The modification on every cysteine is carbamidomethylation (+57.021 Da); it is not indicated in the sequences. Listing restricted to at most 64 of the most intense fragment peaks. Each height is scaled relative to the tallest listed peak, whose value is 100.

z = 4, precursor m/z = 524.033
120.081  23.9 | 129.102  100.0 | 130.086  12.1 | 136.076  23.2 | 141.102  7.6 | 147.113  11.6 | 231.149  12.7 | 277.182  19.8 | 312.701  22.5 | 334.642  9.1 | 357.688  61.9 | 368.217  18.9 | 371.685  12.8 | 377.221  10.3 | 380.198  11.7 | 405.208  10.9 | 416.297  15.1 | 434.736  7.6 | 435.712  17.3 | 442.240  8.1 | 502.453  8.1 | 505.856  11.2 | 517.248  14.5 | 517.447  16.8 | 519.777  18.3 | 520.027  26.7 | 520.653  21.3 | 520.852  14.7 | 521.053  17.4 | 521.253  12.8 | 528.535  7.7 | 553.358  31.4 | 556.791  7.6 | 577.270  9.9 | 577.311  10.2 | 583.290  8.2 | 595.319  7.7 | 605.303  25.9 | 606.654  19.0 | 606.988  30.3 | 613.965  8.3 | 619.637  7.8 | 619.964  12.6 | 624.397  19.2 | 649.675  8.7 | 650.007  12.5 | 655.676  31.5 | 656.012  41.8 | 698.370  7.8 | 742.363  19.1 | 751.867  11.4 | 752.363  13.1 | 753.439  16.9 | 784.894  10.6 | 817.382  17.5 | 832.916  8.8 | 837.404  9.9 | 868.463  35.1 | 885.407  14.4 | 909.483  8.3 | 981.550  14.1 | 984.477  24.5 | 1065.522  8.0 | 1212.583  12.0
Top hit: KFTWRYMVIDEAHRIK
Chance of being right: 99%
Also possible: none found
Intensity explained: 53%
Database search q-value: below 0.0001
Measured neutral mass: 2092.103 Da
Residues whose order the peaks leave open: W4-V8, R14-I15
Ion assignments:
120.081  23.9 imm(F) | 129.102  100.0 y1-H2O | 130.086  12.1 y1-NH3 | 136.076  23.2 imm(Y) | 141.102  7.6 ? | 147.113  11.6 y1 | 231.149  12.7 ? | 277.182  19.8 y4^2 | 312.701  22.5 y5^2 | 334.642  9.1 ? | 357.688  61.9 ? | 368.217  18.9 y6-H2O^2 | 371.685  12.8 ? | 377.221  10.3 b3 | 380.198  11.7 ? | 405.208  10.9 ? | 416.297  15.1 y3 | 434.736  7.6 y7^2 | 435.712  17.3 ? | 442.240  8.1 ? | 502.453  8.1 ? | 505.856  11.2 ? | 517.248  14.5 ? | 517.447  16.8 ? | 519.777  18.3 precursor-NH3^4 | 520.027  26.7 precursor-NH3^4 M+1 | 520.653  21.3 ? | 520.852  14.7 ? | 521.053  17.4 ? | 521.253  12.8 ? | 528.535  7.7 ? | 553.358  31.4 y4 | 556.791  7.6 b8^2 | 577.270  9.9 ? | 577.311  10.2 ? | 583.290  8.2 ? | 595.319  7.7 ? | 605.303  25.9 ? | 606.654  19.0 y14^3 | 606.988  30.3 y14^3 M+1 | 613.965  8.3 ? | 619.637  7.8 ? | 619.964  12.6 ? | 624.397  19.2 y5 | 649.675  8.7 b15^3 | 650.007  12.5 b15^3 M+1 | 655.676  31.5 y15^3 | 656.012  41.8 y15^3 M+1 | 698.370  7.8 ? | 742.363  19.1 ? | 751.867  11.4 ? | 752.363  13.1 ? | 753.439  16.9 y6 | 784.894  10.6 ? | 817.382  17.5 ? | 832.916  8.8 ? | 837.404  9.9 ? | 868.463  35.1 y7 | 885.407  14.4 ? | 909.483  8.3 y14^2 | 981.550  14.1 y8 | 984.477  24.5 ? | 1065.522  8.0 ? | 1212.583  12.0 ?

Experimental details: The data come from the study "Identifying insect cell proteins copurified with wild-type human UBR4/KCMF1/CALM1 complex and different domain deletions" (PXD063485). Source species: Trichoplusia ni. Recorded for this sample: strain: High Five cells; material: purified recombinant human UBR4/KCMF1/CALM1 complex with copurified insect proteins; extract: HisTrap affinity and size-exclusion purification. Digestion protease: trypsin. Fragmentation: HCD; instrument: Orbitrap Exploris 480.